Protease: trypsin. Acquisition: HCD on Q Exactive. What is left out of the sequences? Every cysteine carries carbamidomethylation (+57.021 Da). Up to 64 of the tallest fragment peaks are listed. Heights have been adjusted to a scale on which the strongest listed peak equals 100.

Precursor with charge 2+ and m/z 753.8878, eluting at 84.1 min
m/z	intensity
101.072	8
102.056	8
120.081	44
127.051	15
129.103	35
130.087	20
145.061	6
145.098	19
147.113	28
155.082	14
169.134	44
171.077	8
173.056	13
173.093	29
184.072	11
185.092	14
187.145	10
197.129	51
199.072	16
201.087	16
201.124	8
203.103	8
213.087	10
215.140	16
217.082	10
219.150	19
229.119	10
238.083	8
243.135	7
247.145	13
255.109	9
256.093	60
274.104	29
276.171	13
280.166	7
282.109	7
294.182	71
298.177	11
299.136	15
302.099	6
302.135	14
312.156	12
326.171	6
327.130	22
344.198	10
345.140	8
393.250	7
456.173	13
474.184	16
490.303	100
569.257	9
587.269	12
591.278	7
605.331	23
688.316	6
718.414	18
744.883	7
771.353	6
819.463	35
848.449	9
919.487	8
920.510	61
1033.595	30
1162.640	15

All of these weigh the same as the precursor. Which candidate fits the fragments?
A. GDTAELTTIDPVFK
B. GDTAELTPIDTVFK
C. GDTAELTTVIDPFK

Pick A, GDTAELTTIDPVFK. Counting the matched b and y ions gives 16 for A, 13 for B and 13 for C.

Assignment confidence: 99%
Peaks accounted for: 147.113 [y1], 294.182 [y2], 393.250 [y3], 490.303 [y4], 605.331 [y5], 718.414 [y6], 819.463 [y7], 920.510 [y8], 1033.595 [y9], 1162.640 [y10], 173.056 [b2], 274.104 [b3], 345.140 [b4], 474.184 [b5], 587.269 [b6], 688.316 [b7], 129.103 [y1-H2O], 130.087 [y1-NH3], 276.171 [y2-H2O], 256.093 [b3-H2O], 327.130 [b4-H2O], 456.173 [b5-H2O], 569.257 [b6-H2O], 771.353 [b8-H2O], 145.061 [a2], 744.883 [precursor-H2O^2+], 145.098 [internal TA-CO], 155.082 [internal TA-H2O], 169.134 [internal PV-CO], 173.093 [internal TA], 185.092 [internal DP-CO], 187.145 [internal LT-CO], 197.129 [internal PV], 199.072 [internal DT-H2O], 201.087 [internal AE], 201.124 [internal ID-CO], 203.103 [internal TT], 213.087 [internal DP], 215.140 [internal LT], 217.082 [internal DT], 219.150 [internal VF-CO], 229.119 [internal ID], 243.135 [internal EL], 247.145 [internal VF], 302.135 [internal TAE], 312.156 [internal DPV], 326.171 [internal IDP], 344.198 [internal PVF], 102.056 [imm(E)], 120.081 [imm(F)]